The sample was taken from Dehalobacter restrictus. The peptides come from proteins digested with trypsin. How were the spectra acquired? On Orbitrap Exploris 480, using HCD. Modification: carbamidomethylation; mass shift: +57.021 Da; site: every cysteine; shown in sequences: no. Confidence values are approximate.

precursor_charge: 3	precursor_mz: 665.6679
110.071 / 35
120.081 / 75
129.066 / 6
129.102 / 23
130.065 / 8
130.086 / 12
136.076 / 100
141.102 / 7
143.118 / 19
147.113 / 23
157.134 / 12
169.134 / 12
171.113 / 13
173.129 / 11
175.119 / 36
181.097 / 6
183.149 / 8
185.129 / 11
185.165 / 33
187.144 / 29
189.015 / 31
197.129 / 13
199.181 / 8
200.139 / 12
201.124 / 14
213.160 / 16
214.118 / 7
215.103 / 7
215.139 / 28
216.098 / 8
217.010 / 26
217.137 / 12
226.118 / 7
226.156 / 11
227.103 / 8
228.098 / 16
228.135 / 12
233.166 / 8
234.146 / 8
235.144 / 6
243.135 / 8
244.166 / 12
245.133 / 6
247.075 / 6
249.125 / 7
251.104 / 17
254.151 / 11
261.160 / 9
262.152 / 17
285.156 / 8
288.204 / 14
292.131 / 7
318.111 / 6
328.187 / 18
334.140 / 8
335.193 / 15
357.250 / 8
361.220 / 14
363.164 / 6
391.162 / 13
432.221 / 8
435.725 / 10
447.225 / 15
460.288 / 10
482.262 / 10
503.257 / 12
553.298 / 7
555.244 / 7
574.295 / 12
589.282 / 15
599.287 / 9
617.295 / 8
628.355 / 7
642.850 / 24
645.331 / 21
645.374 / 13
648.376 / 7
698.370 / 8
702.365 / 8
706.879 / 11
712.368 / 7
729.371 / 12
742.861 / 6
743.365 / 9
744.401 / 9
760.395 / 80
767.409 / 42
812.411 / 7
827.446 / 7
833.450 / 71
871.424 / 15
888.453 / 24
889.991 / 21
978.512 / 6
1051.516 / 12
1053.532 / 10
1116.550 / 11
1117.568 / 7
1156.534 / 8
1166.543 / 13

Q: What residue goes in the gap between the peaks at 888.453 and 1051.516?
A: The gap equals 163.063 and corresponds to tyrosine (Y), which has a residue mass of 163.063.

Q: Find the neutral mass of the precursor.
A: Applying (m/z − 1.00728) × 3 yields 1993.982 Da.

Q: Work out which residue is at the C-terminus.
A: R, that is, arginine.

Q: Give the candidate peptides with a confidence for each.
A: VLDMASLVDYQN[Deamidated]GQVVSR (0.98)

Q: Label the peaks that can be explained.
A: 136.076 = Y immonium, 175.119 = y1, 185.165 = a2, 213.160 = b2, 262.152 = y2, 285.156 = int GQV, 318.111 = int DMA, 328.187 = b3, 361.220 = y3, 435.725 = y8-H2O^2+, 460.288 = y4, 599.287 = b6-H2O, 617.295 = b6, 645.374 = y6, 712.368 = b7-H2O, 743.365 = y7-NH3, 760.395 = y7, 871.424 = y8-NH3, 888.453 = y8, 1051.516 = y9, 1166.543 = y10

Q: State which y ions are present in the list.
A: y1, y2, y3, y4, y6, y7, y8, y9 and y10.

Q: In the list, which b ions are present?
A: b2, b3 and b6.

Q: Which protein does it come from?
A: Cupin domain-containing protein (GQ588_05095, A0A857DIN8), residues 14 to 31.